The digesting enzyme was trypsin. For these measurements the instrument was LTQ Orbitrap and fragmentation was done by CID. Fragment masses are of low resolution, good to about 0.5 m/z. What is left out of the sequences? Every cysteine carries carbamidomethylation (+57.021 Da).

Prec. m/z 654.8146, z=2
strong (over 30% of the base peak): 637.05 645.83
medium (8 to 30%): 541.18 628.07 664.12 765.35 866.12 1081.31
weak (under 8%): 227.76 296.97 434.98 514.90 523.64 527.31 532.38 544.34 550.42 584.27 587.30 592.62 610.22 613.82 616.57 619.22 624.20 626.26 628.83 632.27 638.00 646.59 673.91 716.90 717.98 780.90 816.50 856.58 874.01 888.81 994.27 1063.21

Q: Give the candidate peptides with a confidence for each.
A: QVSQTTNDLM[Oxidation]R (almost certain)

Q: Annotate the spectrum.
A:
* 645.83 = precursor-H2O²⁺
* 1081.31 = y9
* 866.12 = y7
* 765.35 = y6
* 628.07 = b6-NH3
* 541.18 = y9²⁺
* 664.12 = y5
* 434.98 = y3
* 994.27 = y8
* 1063.21 = y9-H2O
* 296.97 = b3-H2O

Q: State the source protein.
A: Uncharacterized protein YaaN involved in tellurite resistance (C8U37_101131, A0A2T5IR40), residues 316 to 326.

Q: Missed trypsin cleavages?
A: No missed sites.